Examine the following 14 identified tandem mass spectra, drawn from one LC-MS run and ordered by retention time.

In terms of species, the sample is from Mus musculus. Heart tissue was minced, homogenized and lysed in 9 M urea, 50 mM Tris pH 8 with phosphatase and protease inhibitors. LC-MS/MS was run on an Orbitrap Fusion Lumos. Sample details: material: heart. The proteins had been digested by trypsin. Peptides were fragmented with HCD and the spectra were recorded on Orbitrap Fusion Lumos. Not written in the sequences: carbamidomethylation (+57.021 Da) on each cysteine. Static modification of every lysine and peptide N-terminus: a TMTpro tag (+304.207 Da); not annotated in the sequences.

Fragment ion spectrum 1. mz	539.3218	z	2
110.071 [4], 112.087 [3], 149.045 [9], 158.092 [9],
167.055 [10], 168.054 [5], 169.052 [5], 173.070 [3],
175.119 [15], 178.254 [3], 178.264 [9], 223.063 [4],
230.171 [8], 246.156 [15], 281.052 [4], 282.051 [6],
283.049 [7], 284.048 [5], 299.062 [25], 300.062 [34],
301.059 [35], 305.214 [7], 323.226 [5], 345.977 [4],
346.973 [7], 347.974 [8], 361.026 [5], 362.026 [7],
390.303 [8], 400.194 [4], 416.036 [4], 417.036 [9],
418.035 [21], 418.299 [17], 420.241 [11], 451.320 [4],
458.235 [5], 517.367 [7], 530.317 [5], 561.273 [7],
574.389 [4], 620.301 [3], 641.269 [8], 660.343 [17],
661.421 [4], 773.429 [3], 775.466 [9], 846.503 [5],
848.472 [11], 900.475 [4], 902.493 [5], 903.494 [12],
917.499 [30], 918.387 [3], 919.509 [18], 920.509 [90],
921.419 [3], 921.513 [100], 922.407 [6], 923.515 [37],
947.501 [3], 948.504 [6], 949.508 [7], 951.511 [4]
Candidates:
- IVGSNAGR 90%
Modified residues: only the fixed ones | Residues whose order the peaks leave open: none
Labelled peaks: immonium R-NH3 (112.087); y1-NH3 (158.092); y1 (175.119); cleaved tag (305.214); a1 (390.303); y4-NH3 (400.194); b1 (418.299); b2 (517.367); precursor-H2O^2+ (530.317); y6 (561.273); b3 (574.389); y7 (660.343); b4 (661.421); b5 (775.466); b6 (846.503)

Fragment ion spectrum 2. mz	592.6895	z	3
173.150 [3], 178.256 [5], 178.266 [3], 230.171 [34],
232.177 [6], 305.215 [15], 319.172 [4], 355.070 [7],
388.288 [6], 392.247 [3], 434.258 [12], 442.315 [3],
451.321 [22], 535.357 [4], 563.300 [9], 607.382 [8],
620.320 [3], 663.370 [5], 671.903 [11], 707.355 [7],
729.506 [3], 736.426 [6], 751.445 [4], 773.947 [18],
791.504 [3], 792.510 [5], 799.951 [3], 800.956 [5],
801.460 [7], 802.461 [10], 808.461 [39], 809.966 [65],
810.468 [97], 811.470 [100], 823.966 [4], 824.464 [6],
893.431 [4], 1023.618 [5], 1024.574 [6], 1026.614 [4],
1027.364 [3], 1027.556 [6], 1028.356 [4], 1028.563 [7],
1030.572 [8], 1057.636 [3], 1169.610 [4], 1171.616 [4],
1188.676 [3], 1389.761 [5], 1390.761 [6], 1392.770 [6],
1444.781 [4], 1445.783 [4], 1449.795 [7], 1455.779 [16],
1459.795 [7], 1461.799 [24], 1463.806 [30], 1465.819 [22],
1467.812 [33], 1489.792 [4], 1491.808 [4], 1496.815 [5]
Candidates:
- EEGSWKK 90%
Modified residues: only the fixed ones | Residues whose order the peaks leave open: none
Labelled peaks: cleaved tag (305.215); b1 (434.258); y2^2+ (442.315); y1 (451.321); y3^2+ (535.357); b2 (563.300); y5^2+ (607.382); b3 (620.320); b6^2+ (663.370); y6^2+ (671.903); b4 (707.355); b5 (893.431)

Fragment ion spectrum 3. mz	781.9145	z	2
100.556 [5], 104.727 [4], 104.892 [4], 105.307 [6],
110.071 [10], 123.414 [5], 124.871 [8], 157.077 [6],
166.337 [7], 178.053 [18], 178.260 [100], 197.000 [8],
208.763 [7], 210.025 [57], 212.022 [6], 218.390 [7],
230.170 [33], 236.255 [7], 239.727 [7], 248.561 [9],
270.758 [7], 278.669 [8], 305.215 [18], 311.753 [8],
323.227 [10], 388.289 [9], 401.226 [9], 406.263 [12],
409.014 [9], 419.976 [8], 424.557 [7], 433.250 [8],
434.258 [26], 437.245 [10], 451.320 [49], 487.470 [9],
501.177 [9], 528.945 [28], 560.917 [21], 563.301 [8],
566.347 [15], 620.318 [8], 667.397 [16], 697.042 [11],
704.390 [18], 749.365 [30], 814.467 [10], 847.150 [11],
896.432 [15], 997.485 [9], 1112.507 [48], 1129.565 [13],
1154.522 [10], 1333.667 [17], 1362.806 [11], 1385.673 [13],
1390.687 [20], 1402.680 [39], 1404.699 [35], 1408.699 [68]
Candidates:
- EEGEFTDK 99%
Modified residues: only the fixed ones | Residues whose order the peaks leave open: none
Labelled peaks: cleaved tag (305.215); a1 (406.263); b1 (434.258); y1 (451.320); b2 (563.301); y2 (566.347); b3 (620.318); y3 (667.397); b4 (749.365); y4 (814.467); b5 (896.432); b6 (997.485); b7 (1112.507); y7 (1129.565)

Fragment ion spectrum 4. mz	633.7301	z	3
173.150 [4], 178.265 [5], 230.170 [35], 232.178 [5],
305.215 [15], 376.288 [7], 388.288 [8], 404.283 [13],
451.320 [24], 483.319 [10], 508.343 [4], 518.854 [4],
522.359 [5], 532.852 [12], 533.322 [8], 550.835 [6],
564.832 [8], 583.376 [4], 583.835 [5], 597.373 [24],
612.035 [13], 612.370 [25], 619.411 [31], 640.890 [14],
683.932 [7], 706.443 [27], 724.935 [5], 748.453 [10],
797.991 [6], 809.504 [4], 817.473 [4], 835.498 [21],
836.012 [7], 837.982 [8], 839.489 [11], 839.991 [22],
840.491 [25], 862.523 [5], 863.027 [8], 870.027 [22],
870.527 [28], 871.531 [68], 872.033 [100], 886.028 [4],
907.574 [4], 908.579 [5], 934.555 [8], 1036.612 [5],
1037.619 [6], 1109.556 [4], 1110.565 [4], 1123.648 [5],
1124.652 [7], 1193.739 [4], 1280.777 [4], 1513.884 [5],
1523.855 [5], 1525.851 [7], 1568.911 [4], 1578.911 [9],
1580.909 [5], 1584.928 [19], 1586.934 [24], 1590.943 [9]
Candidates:
- VEKVESPAK 99%
Modified residues: only the fixed ones | Residues whose order the peaks leave open: none
Labelled peaks: cleaved tag (305.215); a1 (376.288); b1 (404.283); y1 (451.320); b3^2+ (483.319); y2 (522.359); b4^2+ (532.852); b2 (533.322); b5^2+ (597.373); y3 (619.411); b6^2+ (640.890); y7^2+ (683.932); y4 (706.443); b8^2+ (724.935); y8^2+ (748.453); y5-H2O (817.473); y6 (934.555); b5 (1193.739); b6 (1280.777)

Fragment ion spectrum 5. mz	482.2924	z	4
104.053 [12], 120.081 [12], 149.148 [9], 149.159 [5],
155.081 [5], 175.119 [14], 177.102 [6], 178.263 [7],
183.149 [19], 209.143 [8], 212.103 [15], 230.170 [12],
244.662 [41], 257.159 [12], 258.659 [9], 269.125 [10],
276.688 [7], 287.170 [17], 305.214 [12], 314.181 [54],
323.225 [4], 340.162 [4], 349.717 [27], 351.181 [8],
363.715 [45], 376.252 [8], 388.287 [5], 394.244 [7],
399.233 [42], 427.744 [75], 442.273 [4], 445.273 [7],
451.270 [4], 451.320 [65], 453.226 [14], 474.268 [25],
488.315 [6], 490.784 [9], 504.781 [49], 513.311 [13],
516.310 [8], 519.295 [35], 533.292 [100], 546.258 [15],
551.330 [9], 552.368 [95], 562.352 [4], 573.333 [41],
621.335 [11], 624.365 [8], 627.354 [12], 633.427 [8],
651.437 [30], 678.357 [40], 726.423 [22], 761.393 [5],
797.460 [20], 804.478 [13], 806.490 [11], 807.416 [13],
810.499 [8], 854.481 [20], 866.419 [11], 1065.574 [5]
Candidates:
- AHNVAGPGGPIVTK 99%
Modified residues: only the fixed ones | Residues whose order the peaks leave open: P10-I11
Labelled peaks: internal GP (155.081); internal GPG (212.103); b2^2+ (257.159); internal GPGG (269.125); y2^2+ (276.688); cleaved tag (305.214); b3^2+ (314.181); b4^2+ (363.715); b1 (376.252); b5^2+ (399.233); b6^2+ (427.744); y1 (451.320); y7^2+ (488.315); b8^2+ (504.781); b2 (513.311); b9^2+ (533.292); y2 (552.368); b3 (627.354); y3-H2O (633.427); y3 (651.437); b4 (726.423); b5 (797.460); b6 (854.481); b9 (1065.574)

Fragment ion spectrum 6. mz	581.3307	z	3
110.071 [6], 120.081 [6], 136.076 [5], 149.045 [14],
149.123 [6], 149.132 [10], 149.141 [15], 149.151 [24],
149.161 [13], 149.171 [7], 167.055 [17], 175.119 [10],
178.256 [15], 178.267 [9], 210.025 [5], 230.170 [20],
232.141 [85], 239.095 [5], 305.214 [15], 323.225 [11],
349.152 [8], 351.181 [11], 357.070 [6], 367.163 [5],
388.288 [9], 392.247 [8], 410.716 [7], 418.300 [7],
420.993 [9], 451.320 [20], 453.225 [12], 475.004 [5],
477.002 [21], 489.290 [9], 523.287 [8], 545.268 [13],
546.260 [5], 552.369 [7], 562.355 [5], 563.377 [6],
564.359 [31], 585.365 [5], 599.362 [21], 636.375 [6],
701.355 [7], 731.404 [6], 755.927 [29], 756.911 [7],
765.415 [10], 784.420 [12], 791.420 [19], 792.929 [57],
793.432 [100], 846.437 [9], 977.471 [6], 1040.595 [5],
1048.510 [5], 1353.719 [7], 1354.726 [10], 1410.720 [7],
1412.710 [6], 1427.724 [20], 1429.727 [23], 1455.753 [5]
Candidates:
- SMLEKPTDGR 99%
Modified residues: only the fixed ones | Residues whose order the peaks leave open: P6-D8
Labelled peaks: y1 (175.119); y2 (232.141); cleaved tag (305.214); b1 (392.247); y6^2+ (489.290); b2 (523.287); y5 (545.268); b5^2+ (599.362); b3 (636.375); b8^2+ (755.927); b4 (765.415)

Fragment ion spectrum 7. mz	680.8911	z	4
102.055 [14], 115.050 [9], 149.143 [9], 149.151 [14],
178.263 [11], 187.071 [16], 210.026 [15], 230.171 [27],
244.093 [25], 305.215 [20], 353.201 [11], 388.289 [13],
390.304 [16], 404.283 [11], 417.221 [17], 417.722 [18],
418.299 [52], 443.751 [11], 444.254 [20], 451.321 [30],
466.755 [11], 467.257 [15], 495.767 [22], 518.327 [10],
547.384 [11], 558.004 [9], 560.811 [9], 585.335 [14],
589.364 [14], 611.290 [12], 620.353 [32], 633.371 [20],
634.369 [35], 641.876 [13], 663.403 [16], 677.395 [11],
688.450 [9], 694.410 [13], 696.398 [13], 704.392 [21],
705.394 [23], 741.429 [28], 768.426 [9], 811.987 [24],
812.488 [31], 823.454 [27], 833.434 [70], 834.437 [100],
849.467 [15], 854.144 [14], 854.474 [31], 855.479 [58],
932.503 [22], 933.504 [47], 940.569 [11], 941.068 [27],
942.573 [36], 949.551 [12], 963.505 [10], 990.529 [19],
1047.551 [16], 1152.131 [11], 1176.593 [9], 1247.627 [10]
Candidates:
- LFEEPEKPPPTGRPPAPPR 90%
Modified residues: only the fixed ones | Residues whose order the peaks leave open: F2-E3, P5-E6, P8-R13, P14-R19
Labelled peaks: immonium E (102.055); cleaved tag (305.215); a1 (390.304); b1 (418.299); y13^3+ (558.004); y12^2+ (620.353); y15^3+ (633.371); y6 (634.369); b3 (694.410); b13^3+ (696.398); b7^2+ (741.429); y18^3+ (768.426); b4 (823.454); y15^2+ (949.551); y18^2+ (1152.131)

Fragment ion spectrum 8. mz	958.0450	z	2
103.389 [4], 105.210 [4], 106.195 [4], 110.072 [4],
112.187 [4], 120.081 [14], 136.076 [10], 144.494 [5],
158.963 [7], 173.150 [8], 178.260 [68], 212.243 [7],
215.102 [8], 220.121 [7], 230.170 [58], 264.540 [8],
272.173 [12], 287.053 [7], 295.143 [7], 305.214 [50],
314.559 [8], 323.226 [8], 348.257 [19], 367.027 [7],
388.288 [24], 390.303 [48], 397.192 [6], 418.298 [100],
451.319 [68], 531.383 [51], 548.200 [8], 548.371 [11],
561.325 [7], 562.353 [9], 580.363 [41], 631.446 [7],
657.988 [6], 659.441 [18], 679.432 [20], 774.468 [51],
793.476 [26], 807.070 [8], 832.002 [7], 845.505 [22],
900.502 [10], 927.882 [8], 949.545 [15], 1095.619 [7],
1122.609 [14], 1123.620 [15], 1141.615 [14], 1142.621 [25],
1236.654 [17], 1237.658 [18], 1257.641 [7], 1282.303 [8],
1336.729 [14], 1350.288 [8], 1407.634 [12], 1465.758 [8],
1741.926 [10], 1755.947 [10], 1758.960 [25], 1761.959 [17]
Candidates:
- LLQDANYNVEK 99%
Modified residues: only the fixed ones | Residues whose order the peaks leave open: N6-Y7
Labelled peaks: immonium Y (136.076); cleaved tag (305.214); a1 (390.303); b1 (418.298); y1 (451.319); b2 (531.383); y2-H2O (562.353); y2 (580.363); a3 (631.446); b3 (659.441); y3 (679.432); b4 (774.468); y4 (793.476); b5 (845.505); b7 (1122.609); b7 isotope (1123.620); y7 (1141.615); b8 (1236.654); b8 isotope (1237.658)

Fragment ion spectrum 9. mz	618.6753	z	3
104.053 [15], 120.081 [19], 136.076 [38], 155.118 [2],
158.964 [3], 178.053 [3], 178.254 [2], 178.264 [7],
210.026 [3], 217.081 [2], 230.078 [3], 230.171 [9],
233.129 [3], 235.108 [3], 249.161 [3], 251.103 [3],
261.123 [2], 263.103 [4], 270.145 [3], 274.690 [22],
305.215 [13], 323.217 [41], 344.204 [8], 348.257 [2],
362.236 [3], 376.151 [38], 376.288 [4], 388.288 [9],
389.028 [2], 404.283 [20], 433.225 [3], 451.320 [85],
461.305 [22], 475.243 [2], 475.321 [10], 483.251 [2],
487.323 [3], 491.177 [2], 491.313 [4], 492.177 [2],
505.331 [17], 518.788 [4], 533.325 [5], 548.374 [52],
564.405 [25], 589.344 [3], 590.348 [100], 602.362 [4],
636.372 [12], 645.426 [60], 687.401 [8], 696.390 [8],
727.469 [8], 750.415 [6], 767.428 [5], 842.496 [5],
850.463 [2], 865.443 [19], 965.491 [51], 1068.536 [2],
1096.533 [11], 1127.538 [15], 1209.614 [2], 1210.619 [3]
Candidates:
- VTMNDFDYLK 90%
Modified residues: only the fixed ones | Residues whose order the peaks leave open: none
Labelled peaks: immonium M (104.053); immonium F (120.081); immonium Y (136.076); cleaved tag (305.215); a1 (376.288); b1 (404.283); y1 (451.320); b2-H2O (487.323); b2 (505.331); y2 (564.405); b3 (636.372); y3 (727.469); b4 (750.415); y4 (842.496); b5 (865.443); b7 (1127.538)

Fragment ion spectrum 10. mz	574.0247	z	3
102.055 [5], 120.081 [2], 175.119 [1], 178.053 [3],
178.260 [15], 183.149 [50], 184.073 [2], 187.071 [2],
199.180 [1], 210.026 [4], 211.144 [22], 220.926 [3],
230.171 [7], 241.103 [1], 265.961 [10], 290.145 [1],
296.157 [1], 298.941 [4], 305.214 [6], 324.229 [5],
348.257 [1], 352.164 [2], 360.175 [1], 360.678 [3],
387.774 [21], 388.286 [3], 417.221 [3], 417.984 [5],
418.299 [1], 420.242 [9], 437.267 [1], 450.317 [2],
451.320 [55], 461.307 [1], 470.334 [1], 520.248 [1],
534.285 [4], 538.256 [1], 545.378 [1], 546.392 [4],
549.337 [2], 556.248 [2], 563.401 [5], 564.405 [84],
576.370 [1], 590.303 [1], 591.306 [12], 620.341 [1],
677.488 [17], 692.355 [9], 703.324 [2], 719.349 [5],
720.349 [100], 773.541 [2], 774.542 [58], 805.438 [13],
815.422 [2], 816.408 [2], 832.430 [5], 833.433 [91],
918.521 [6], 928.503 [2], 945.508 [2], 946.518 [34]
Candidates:
- DNGELLPILK 99%
Modified residues: only the fixed ones | Residues whose order the peaks leave open: none
Labelled peaks: immonium E (102.055); internal LP-CO (183.149); internal GE (187.071); internal LP (211.144); cleaved tag (305.214); internal LLP (324.229); y4^2+ (387.774); b1 (420.242); y1 (451.320); b2 (534.285); y2-H2O (546.392); y2 (564.405); b3 (591.306); y3 (677.488); a4 (692.355); b4-NH3 (703.324); b4 (720.349); y4 (774.542); a5 (805.438); b5-H2O (815.422); b5-NH3 (816.408); b5 (833.433); a6 (918.521); b6-H2O (928.503); b6 (946.518)

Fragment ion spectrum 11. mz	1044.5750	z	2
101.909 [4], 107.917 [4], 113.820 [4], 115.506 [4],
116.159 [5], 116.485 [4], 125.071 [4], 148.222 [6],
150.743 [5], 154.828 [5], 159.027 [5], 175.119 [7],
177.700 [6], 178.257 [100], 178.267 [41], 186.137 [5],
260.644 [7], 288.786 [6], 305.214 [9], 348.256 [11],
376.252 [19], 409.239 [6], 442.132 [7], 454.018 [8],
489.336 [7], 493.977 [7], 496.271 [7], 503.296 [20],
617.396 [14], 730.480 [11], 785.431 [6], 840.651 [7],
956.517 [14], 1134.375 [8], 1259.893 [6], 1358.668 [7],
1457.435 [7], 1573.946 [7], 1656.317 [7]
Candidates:
- ALQICELPGLADQVTR 90%
Modified residues: only the fixed ones | Residues whose order the peaks leave open: C5-L7, P8-D12, Q13-T15
Labelled peaks: y1 (175.119); cleaved tag (305.214); a1 (348.256); b1 (376.252); b2 (489.336); y4 (503.296); b3 (617.396); b4 (730.480); y9 (956.517); y12 (1358.668)

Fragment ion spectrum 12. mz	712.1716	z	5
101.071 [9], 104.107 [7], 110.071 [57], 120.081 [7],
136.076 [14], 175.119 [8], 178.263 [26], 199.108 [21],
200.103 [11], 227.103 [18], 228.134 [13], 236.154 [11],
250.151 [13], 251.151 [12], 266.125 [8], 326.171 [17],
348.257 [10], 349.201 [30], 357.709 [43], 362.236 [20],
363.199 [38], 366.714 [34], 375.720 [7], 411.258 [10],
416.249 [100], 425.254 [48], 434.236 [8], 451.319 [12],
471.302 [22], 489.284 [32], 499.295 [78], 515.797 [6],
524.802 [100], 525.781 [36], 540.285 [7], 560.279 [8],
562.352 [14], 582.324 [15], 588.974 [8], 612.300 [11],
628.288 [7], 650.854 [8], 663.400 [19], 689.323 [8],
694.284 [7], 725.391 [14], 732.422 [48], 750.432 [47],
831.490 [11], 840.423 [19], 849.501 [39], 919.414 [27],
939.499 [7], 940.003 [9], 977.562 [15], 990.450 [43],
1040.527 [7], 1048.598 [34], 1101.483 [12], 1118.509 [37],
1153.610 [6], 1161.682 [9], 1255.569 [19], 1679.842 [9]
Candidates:
- GHPEPLDLHLGM[Oxidation]FLPTLLHQATEEQQER 99%
Modified residues: oxidation on M12 | Residues whose order the peaks leave open: P3-E4, P5-D7, L10-F13, P15-L18, T22-E23, Q25-E27
Labelled peaks: immonium Q (101.071); immonium H (110.071); immonium F (120.081); y1 (175.119); b2^2+ (250.151); internal PLD (326.171); b1 (362.236); b4^2+ (363.199); b9^3+ (434.236); a2 (471.302); b2 (499.295); b7^2+ (525.781); y4 (560.279); b8^2+ (582.324); b13^3+ (588.974); y10^2+ (628.288); b9^2+ (650.854); y5 (689.323); b4 (725.391); y14^2+ (840.423); y7 (919.414); b14^2+ (939.499); b14^2+ isotope (940.003); y8 (990.450); y9-NH3 (1101.483); y9 (1118.509); y10 (1255.569); y14 (1679.842)

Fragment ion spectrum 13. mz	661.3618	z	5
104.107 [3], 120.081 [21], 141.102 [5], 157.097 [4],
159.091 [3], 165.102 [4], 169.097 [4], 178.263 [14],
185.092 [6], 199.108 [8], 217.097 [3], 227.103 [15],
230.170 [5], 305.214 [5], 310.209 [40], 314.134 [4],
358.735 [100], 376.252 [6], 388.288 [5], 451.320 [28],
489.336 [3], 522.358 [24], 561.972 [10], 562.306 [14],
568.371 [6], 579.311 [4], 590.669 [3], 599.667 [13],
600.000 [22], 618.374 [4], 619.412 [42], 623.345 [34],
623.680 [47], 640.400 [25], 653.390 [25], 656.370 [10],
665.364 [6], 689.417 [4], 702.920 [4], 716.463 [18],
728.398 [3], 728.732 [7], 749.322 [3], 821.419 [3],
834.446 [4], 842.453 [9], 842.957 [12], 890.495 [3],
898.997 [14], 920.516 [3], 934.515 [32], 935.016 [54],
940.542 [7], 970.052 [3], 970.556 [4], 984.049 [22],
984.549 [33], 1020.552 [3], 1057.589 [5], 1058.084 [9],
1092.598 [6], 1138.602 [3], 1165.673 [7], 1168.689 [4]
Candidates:
- ALEATTEHIRQELAVFCSPEPPAK 99%
Modified residues: only the fixed ones | Residues whose order the peaks leave open: T5-E7, I9-E12, C17-E20
Labelled peaks: immonium F (120.081); internal PA-CO (141.102); internal SP-CO (157.097); internal PA (169.097); internal SP (185.092); internal PE-CO (199.108); internal PE (227.103); cleaved tag (305.214); y3^2+ (310.209); internal SPE (314.134); y4^2+ (358.735); b1 (376.252); y1 (451.320); b2 (489.336); y2 (522.358); b12^3+ (561.972); b12^3+ isotope (562.306); b8^2+ (579.311); b13^3+ (599.667); b13^3+ isotope (600.000); b3 (618.374); y3 (619.412); b14^3+ (623.345); b14^3+ isotope (623.680); b15^3+ (656.370); b4 (689.417); y4 (716.463); b12^2+ (842.453); b12^2+ isotope (842.957); b13^2+ (898.997); b14^2+ (934.515); b14^2+ isotope (935.016); b15^2+ (984.049); b15^2+ isotope (984.549); b7 (1020.552); b16^2+ (1057.589); b16^2+ isotope (1058.084)

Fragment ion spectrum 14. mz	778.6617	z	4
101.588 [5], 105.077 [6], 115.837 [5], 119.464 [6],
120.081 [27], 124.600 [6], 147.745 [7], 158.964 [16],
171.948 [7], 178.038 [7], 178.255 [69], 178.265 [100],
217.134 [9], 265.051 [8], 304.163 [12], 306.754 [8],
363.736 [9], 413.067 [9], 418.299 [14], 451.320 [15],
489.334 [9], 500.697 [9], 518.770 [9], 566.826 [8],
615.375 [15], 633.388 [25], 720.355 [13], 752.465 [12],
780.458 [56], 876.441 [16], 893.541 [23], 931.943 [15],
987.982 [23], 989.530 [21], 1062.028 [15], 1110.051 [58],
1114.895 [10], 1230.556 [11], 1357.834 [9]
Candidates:
- IAGSFLPFLDEDRLEDLGVSSLEER 90%
Modified residues: only the fixed ones | Residues whose order the peaks leave open: G3-S4, P7-F8, L9-D16, G18-V19, S20-E23, E24-R25
Labelled peaks: immonium F (120.081); y2 (304.163); b1 (418.299); b2 (489.334); b4-H2O (615.375); b4 (633.388); y6 (720.355); a5 (752.465); b5 (780.458); y8 (876.441); b6 (893.541); y17^2+ (987.982); y9 (989.530); y19^2+ (1110.051)